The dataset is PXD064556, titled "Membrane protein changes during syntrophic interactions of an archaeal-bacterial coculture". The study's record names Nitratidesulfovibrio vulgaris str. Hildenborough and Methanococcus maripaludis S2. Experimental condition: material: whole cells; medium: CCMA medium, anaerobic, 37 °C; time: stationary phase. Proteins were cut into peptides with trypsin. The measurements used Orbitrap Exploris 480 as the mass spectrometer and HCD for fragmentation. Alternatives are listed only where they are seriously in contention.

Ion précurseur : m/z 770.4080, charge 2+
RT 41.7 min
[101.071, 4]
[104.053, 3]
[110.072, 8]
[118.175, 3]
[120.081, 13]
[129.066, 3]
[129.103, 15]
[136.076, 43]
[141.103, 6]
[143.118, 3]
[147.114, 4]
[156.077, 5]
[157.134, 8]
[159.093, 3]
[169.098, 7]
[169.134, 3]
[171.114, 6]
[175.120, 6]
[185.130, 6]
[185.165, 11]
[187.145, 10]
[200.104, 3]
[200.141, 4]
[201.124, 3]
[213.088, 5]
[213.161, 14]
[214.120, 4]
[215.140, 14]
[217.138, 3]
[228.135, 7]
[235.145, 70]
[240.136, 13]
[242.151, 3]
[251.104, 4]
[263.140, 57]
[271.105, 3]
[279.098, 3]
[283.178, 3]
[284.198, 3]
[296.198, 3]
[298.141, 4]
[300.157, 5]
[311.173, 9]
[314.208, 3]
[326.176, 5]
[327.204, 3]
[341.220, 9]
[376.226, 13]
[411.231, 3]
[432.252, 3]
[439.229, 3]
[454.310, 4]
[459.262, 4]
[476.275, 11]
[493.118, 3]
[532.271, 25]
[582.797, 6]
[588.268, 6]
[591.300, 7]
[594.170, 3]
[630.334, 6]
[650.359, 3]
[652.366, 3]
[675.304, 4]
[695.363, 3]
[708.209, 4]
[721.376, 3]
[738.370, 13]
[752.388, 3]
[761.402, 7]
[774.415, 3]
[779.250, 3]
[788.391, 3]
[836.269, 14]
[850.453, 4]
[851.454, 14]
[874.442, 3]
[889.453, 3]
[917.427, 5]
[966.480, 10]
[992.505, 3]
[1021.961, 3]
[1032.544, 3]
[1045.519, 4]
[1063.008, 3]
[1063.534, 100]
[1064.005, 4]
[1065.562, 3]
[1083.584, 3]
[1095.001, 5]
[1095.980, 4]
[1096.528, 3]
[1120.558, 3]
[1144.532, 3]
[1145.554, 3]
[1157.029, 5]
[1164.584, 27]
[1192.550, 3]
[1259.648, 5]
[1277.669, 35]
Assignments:
* 147.114 = y1
* 476.275 = y4
* 591.300 = y5
* 738.370 = y6
* 851.454 = y7
* 966.480 = y8
* 1063.534 = y9
* 532.271 = y9^2+
* 1164.584 = y10
* 582.797 = y10^2+
* 1277.669 = y11
* 263.140 = b2
* 376.226 = b3
* 129.103 = y1-18
* 1045.519 = y9-18
* 1259.648 = y11-18
* 630.334 = y11-18^2+
* 459.262 = b4-18
* 235.145 = a2
* 761.402 = prec-18^2+
* 185.165 = internal-VL-28
* 187.145 = internal-LT-28
* 201.124 = internal-SL
* 213.088 = internal-PD
* 213.161 = internal-VL
* 215.140 = internal-LT
* 296.198 = internal-VLT-18
* 314.208 = internal-VLT
* 588.268 = internal-PDIFD
* 675.304 = internal-PDIFDS
* 120.081 = imm F
* 136.076 = imm Y
Likeliest peptide: YVLTPDIFDSLEK
ID confidence: confident
Mass error: +9.5 ppm
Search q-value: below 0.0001
Neutral mass: 1538.801 Da
Order taken from the database: Y1-V2, S10-E12